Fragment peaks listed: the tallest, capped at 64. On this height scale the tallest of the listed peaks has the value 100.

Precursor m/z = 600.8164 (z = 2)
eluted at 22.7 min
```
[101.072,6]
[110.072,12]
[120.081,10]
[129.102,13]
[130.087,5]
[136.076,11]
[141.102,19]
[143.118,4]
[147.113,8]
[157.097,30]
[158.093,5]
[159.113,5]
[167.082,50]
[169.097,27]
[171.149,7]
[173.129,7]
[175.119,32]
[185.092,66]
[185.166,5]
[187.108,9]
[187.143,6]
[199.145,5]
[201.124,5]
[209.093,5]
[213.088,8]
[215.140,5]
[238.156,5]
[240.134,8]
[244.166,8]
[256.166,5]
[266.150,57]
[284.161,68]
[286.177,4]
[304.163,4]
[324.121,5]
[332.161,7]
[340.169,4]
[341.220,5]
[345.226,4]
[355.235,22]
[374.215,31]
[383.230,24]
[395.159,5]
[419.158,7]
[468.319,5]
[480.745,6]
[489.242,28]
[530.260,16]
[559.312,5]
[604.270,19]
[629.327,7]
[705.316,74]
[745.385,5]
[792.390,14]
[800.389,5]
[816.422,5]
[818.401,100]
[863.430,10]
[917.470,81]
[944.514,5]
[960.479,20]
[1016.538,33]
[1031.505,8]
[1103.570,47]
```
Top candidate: PSVVLTDDQAR, near certain
Modified residues: none | Formula: C50H85N15O19 | Calculated mass: 1199.6146 Da | Precursor mass error: +3.0 ppm | Backbone bonds with an ion: 9 of 10 | Residues the ladder does not order: Q9-A10
Annotation:
y1	175.119
y3	374.215
y4	489.242
y5	604.270
y6	705.316
y7	818.401
y8	917.470
y9	1016.538
y10	1103.570
b2	185.092
b3	284.161
b4	383.230
y1-NH3	158.093
y7-H2O	800.389
b2-H2O	167.082
b3-H2O	266.150
a2	157.097
a3	256.166
a4	355.235
internal SV-CO	159.113
internal SV-H2O	169.097
internal VV-CO	171.149
internal SV	187.108
internal LT-CO	187.143
internal VV	199.145
internal LT	215.140
internal SVV	286.177
Q immonium	101.072

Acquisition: Digestion: trypsin. Instrument for these spectra: Q Exactive.